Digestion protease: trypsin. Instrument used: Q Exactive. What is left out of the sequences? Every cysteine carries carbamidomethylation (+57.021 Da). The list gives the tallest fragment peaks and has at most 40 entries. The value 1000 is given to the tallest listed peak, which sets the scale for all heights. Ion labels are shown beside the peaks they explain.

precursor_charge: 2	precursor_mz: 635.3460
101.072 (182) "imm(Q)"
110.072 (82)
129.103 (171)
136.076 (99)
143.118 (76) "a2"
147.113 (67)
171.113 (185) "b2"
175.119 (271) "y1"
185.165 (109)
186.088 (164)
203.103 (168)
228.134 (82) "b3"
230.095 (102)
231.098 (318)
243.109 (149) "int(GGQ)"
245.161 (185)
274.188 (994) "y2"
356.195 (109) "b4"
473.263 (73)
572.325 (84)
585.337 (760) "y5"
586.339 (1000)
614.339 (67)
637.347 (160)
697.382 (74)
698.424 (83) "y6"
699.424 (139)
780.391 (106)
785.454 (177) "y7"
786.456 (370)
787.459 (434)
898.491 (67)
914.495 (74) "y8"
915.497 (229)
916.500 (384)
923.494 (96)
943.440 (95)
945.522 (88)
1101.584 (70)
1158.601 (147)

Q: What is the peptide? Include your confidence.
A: {"LGGQESIPVDVR": "99%"}

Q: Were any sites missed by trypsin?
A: No, none.

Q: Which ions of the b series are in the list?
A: b2, b3 and b4.